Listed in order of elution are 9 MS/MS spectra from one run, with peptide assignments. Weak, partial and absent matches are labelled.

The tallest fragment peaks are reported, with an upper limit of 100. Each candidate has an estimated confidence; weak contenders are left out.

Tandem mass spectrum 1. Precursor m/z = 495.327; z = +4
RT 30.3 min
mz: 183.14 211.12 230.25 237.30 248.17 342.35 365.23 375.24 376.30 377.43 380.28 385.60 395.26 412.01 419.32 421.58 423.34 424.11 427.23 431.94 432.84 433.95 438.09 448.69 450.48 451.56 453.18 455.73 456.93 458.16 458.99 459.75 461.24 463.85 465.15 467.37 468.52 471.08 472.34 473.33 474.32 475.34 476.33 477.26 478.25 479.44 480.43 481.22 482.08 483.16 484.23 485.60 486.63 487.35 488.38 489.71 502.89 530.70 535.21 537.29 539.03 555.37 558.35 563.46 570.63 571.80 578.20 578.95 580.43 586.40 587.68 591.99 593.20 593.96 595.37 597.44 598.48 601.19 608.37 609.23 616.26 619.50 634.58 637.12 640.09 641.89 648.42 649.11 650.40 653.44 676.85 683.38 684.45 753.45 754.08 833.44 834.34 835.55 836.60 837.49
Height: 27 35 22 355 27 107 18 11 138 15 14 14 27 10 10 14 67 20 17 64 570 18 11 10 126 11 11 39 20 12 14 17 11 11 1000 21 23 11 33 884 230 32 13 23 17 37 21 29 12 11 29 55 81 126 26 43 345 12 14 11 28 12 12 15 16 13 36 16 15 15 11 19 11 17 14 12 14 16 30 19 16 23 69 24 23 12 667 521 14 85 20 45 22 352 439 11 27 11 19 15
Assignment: (tmt)-RK(tmt)VPGEGLPLPK(tmt) [0.85]
Chemical formula: C83[13C]12H163N20[15N]3O21
Theoretical neutral mass: 1977.2708 Da
Measured neutral mass: 1977.279 Da
Residues whose order the peaks leave open: R1-L8
Peak labels: 237.30 is y2++ | 342.35 is y4++ | 376.30 is y1 | 377.43 is y1 iso1 | 432.84 is b8+++ | 465.15 is b9+++ | 473.33 is y2 | 474.32 is y2 iso1 | 502.89 is b10+++ | 648.42 is b8++ | 683.38 is y4 | 684.45 is y4 iso1 | 753.45 is b10++

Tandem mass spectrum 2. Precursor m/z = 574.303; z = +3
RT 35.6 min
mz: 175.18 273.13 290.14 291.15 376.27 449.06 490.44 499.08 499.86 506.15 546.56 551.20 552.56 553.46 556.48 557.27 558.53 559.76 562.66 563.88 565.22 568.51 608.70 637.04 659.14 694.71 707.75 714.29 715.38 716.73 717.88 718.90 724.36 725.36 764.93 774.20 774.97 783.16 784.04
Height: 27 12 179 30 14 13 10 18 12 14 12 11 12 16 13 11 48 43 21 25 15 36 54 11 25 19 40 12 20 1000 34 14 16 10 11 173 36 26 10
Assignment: (tmt)-RLFYSTFATDDR [0.99]
Chemical formula: C75[13C]4H118N19[15N]O23
Theoretical neutral mass: 1719.8783 Da
Measured neutral mass: 1719.887 Da
Residues whose order the peaks leave open: R1-A8, T9-D10
Peak labels: 175.18 is y1 | 290.14 is y2 | 563.88 is b7-H2O++ | 568.51 is precursor-H2O+++ | 608.70 is b8++ | 716.73 is b10++ | 774.20 is b11++

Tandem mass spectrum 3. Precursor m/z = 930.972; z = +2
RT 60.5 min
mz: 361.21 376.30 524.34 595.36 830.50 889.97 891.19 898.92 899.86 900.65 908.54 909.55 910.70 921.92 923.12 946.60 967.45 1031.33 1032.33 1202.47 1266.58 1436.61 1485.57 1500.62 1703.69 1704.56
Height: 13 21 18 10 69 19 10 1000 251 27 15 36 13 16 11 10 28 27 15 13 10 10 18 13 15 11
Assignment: (tmt)-MYASM(ox)SDC(nem)LIK(tmt) [0.90]
Chemical formula: C75[13C]8H135N15[15N]2O24S3
Theoretical neutral mass: 1859.9237 Da
Measured neutral mass: 1859.929 Da
Residues whose order the peaks leave open: Y2-D7, C8-I10
Peak labels: 361.21 is b1 | 376.30 is y1 | 830.50 is y4 | 1031.33 is b7 | 1032.33 is b7 iso1 | 1485.57 is b10

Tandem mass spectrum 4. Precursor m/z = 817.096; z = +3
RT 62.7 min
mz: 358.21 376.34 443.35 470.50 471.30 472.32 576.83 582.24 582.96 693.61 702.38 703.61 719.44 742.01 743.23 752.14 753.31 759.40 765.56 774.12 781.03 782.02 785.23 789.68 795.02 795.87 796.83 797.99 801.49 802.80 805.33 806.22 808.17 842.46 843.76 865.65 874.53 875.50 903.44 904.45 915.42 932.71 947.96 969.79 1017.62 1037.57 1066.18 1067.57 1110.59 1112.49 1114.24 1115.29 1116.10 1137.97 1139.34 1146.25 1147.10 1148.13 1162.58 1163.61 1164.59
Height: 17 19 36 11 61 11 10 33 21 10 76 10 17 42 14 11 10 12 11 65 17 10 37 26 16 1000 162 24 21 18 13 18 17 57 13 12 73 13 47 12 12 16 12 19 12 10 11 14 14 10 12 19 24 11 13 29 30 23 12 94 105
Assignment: (tmt)-WGTLTDC(nem)VVM(ox)RDPQTK(tmt) [0.35]
Measured neutral mass: 2448.266 Da
Peak labels: 702.38 is y4 | 774.12 is y10++ | 874.53 is b12++ | 903.44 is b6 | 904.45 is b6 iso1

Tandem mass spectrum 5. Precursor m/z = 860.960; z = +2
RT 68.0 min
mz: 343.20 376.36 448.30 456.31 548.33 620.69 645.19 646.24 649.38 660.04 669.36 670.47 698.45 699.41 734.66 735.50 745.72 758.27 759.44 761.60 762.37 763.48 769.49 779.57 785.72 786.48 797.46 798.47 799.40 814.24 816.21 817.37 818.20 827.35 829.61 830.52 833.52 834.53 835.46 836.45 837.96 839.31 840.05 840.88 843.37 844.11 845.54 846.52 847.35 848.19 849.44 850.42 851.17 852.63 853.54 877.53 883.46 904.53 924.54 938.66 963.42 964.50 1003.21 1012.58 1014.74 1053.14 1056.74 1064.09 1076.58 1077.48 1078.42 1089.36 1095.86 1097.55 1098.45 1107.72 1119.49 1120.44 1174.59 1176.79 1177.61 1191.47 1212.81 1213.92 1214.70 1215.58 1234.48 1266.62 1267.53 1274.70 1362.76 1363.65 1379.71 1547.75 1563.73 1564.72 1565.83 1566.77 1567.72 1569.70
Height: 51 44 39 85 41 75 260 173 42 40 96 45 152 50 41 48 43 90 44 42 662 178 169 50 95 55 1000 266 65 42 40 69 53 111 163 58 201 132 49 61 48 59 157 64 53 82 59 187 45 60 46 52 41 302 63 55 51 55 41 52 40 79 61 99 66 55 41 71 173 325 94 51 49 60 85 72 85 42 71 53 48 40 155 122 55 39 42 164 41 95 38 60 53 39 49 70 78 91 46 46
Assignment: (tmt)-ENGDLSPFSGISLR [0.75]
Measured neutral mass: 1719.905 Da
Peak labels: 456.31 is b2-NH3 | 645.19 is b4 | 758.27 is b5 | 759.44 is b5 iso1 | 762.37 is y7-NH3 | 763.48 is y7-NH3 iso1 | 779.57 is y7 | 817.37 is a6 | 827.35 is b6-H2O | 845.54 is b6 | 924.54 is b7-H2O | 963.42 is y9 | 1076.58 is y10 | 1174.59 is y11-NH3 | 1362.76 is y13

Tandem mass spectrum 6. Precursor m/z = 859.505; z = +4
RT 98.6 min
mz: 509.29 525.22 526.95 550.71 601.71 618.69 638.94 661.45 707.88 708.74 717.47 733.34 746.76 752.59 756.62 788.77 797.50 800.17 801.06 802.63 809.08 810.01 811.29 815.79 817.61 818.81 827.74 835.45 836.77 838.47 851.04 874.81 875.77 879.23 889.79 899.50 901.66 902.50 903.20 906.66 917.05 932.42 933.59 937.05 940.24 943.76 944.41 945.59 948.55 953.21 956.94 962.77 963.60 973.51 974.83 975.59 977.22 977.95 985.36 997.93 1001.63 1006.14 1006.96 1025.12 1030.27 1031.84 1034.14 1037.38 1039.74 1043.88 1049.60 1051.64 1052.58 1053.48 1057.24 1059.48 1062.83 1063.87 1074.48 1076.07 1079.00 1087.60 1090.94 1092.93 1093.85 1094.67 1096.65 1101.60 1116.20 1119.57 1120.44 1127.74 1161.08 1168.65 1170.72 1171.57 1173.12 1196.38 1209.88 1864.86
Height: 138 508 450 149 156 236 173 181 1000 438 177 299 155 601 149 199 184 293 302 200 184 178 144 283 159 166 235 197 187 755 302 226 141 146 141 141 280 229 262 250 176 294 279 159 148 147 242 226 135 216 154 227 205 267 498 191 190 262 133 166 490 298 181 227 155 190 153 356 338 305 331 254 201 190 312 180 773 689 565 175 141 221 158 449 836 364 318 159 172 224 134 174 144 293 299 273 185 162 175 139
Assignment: (tmt)-GMSIDQALAQLEFNDK(tmt)K(tmt)GAQIIK(tmt) [0.40]
Measured neutral mass: 3433.991 Da
Peak labels: 733.34 is b5 | 817.61 is b13++ | 874.81 is b14++ | 901.66 is y10++ or y18+++ | 932.42 is b7 | 974.83 is y11++ | 1039.74 is y12++ | 1096.65 is y13++

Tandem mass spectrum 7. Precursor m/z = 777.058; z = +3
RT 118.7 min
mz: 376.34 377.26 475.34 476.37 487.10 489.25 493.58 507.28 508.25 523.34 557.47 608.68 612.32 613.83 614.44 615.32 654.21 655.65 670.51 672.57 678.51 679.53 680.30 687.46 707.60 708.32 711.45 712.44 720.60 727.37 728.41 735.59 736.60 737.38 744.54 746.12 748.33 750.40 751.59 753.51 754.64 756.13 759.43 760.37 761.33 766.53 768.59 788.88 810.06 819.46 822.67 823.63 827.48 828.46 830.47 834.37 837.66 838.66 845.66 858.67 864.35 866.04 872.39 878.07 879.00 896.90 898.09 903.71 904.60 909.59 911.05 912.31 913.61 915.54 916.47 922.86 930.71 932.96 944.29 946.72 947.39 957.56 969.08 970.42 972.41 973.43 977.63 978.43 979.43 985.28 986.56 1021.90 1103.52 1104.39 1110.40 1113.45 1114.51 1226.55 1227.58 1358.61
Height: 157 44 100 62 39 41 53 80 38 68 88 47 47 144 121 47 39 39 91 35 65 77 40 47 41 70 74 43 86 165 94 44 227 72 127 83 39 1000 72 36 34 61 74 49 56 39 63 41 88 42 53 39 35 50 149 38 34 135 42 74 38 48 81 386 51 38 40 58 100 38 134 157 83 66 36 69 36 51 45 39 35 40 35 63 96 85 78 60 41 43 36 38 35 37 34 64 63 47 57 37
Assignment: (tmt)-VADEC(nem)IQIMGGMGFM(ox)K(tmt) [0.65]; else (tmt)-VADEC(nem)IQIMGGM(ox)GFMK(tmt) [0.25]
Same sequence; the site is what is uncertain.
Measured neutral mass: 2328.152 Da
Peak labels (top candidate): 376.34 is y1 | 377.26 is y1 iso1 | 523.34 is y2 | 557.47 is b7++ | 613.83 is b8++ | 670.51 is y3 or b9-H2O++ | 727.37 is y4 | 728.41 is y4 iso1 | 736.60 is b11++ | 830.47 is b13++ | 872.39 is b5 | 915.54 is y6 | 916.47 is y6 iso1 | 972.41 is y7 | 1103.52 is y8 | 1113.45 is b7 | 1226.55 is b8

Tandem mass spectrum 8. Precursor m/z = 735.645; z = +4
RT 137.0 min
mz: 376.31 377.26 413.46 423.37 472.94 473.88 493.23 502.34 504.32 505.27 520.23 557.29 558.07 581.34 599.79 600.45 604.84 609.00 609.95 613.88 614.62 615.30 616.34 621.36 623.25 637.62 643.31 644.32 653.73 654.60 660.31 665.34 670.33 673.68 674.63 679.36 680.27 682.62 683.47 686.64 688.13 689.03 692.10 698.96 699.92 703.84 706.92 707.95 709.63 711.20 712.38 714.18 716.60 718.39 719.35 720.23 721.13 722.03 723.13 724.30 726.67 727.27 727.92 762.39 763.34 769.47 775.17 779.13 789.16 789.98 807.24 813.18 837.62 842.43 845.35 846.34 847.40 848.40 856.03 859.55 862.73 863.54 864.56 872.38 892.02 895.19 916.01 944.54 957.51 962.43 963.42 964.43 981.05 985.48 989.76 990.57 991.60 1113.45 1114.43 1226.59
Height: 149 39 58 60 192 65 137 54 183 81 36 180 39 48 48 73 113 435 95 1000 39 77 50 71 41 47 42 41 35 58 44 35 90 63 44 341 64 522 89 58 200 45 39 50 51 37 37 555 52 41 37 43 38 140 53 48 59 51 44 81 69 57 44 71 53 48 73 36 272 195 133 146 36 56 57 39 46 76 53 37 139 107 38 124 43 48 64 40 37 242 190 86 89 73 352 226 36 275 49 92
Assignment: (tmt)-GVGMGMTVPVSFALFPNEDGSLQK(tmt) [0.90]
Chemical formula: C126[13C]8H213N29[15N]2O38S2
Theoretical neutral mass: 2938.5338 Da
Measured neutral mass: 2938.551 Da
Residues whose order the peaks leave open: G1-M6, T7-V8, P9-L14, P16-L22
Peak labels: 376.31 is y1 | 377.26 is y1 iso1 | 504.32 is y2 | 505.27 is y2 iso1 | 609.00 is y9++ | 682.62 is y10++ | 688.13 is b12-H2O++ | 762.39 is b6 | 789.16 is b14++ | 862.73 is b15++ | 962.43 is b8 | 963.42 is b8 iso1 | 989.76 is y16++

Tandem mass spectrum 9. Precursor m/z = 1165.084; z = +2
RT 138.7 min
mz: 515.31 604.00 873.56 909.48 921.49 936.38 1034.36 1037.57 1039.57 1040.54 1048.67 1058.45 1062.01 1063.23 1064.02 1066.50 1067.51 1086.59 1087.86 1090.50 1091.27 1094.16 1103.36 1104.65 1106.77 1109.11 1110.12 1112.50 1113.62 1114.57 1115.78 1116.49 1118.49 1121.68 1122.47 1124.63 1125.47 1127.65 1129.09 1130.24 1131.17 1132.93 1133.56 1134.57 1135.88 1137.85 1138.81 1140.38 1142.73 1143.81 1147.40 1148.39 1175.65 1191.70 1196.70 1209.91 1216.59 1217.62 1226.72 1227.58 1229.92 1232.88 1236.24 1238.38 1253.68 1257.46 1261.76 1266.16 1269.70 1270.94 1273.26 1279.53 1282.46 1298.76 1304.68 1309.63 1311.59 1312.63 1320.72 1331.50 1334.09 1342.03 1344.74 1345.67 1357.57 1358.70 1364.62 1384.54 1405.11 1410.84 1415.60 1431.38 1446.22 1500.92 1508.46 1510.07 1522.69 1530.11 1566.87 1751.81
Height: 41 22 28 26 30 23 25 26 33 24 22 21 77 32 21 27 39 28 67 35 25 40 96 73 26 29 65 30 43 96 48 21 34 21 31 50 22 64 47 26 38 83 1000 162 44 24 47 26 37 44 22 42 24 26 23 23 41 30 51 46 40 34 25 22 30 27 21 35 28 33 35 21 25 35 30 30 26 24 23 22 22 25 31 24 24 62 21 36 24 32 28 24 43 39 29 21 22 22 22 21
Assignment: (tmt)-VADEC(nem)IQIMGGM(ox)GFMK(tmt) [0.50]; else (tmt)-VADEC(nem)IQIMGGMGFM(ox)K(tmt) [0.30]; else (tmt)-VADEC(nem)IQIM(ox)GGMGFMK(tmt) [0.05]
Same sequence; the site is what is uncertain.
Measured neutral mass: 2328.153 Da
Peak labels (top candidate): 515.31 is b3 | 1103.36 is y8 | 1113.62 is b7 | 1216.59 is y9 | 1217.62 is y9 iso1 | 1226.72 is b8 | 1227.58 is b8 iso1 | 1344.74 is y10 | 1345.67 is y10 iso1 | 1357.57 is b9

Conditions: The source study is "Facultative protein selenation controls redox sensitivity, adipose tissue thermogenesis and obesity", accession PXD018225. Source species: Mus musculus. Tissue homogenized with TCEP and iodoacetamide or NEM alkylation, LysC/trypsin digestion, C18 SPE; nanoLC C18 180 min gradient, data-dependent MS/MS on Orbitrap (Fusion/Velos), some experiments with TMT SPS-MS3 quantitation. enzyme=trypsin. Instrument = LTQ Orbitrap Velos; fragmentation = CID. Expect fragment mass errors of up to 0.5 m/z.